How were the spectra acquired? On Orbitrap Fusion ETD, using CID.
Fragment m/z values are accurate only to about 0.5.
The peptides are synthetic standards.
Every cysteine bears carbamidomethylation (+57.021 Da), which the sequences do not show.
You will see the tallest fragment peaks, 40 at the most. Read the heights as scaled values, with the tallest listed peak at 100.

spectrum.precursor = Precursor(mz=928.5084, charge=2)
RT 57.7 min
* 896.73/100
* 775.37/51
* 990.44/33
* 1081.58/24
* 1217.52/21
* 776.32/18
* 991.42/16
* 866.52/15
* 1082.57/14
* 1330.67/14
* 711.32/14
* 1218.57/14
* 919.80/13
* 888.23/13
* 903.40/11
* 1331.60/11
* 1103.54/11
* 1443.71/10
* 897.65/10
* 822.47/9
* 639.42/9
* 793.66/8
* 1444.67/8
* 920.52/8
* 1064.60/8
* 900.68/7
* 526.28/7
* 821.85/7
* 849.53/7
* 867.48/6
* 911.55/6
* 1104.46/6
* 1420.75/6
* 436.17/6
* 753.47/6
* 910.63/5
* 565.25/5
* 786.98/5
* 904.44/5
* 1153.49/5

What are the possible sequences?
NVAKLLNISQPLENM(+15.99)R, 99%

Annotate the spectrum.
436.17 -> y3, 526.28 -> b5, 565.25 -> y4, 639.42 -> b6, 753.47 -> b7, 775.37 -> y6, 776.32 -> y6 iso1, 821.85 -> y14^2, 849.53 -> b8-17, 866.52 -> b8, 867.48 -> b8 iso1, 903.40 -> y7, 904.44 -> y7 iso1, 919.80 -> precursor-18^2, 990.44 -> y8, 991.42 -> y8 iso1, 1064.60 -> b10-17, 1081.58 -> b10, 1082.57 -> b10 iso1, 1103.54 -> y9, 1104.46 -> y9 iso1, 1217.52 -> y10, 1218.57 -> y10 iso1, 1330.67 -> y11, 1331.60 -> y11 iso1, 1420.75 -> b13, 1443.71 -> y12, 1444.67 -> y12 iso1

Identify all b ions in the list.
b5, b6, b7, b8, b10 and b13.

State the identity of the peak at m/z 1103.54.
You are looking at y9 at m/z 1103.54, which corresponds to the last 9 residues (ISQPLENMR), charge 1+.

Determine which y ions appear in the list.
y3, y4, y6, y7, y8, y9, y10, y11, y12 and y14.